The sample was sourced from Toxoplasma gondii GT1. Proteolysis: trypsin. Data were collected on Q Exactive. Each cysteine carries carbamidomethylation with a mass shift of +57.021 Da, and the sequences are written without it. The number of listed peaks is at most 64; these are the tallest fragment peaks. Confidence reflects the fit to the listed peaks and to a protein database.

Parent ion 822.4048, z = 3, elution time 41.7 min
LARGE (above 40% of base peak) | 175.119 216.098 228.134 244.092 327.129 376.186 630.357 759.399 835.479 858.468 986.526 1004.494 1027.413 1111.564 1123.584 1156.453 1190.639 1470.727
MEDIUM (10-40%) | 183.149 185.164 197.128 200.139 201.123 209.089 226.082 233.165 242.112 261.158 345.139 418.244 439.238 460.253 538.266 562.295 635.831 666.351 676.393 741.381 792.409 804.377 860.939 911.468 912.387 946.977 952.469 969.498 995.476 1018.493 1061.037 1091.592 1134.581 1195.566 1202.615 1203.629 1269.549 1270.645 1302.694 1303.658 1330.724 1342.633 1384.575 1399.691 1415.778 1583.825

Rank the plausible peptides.
NETLDATHLAEFHQVEGLVADR, probability 0.99

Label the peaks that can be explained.
m/z 175.119: y(1)
m/z 200.139: internal-QV-CO
m/z 216.098: a(2)
m/z 226.082: b(2)-H2O
m/z 228.134: internal-QV
m/z 244.092: b(2)
m/z 327.129: b(3)-H2O
m/z 345.139: b(3)
m/z 460.253: y(4)
m/z 562.295: y(10)²⁺
m/z 630.357: y(6)
m/z 635.831: y(11)²⁺
m/z 741.381: y(7)-H2O
m/z 759.399: y(7)
m/z 792.409: y(14)²⁺
m/z 804.377: b(14)²⁺
m/z 858.468: y(8)
m/z 860.939: y(15)²⁺
m/z 911.468: y(16)²⁺
m/z 946.977: y(17)²⁺
m/z 969.498: y(9)-NH3
m/z 986.526: y(9)
m/z 995.476: b(9)
m/z 1004.494: y(18)²⁺
m/z 1061.037: y(19)²⁺
m/z 1111.564: y(20)²⁺
m/z 1123.584: y(10)
m/z 1195.566: b(11)
m/z 1270.645: y(11)
m/z 1342.633: b(12)
m/z 1399.691: y(12)
m/z 1470.727: y(13)
m/z 1583.825: y(14)

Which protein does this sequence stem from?
phenylalanine--tRNA ligase (TGGT1_234505, A0A125YPN5), residues 397 to 418.

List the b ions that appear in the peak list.
b2, b3, b9, b11, b12 and b14.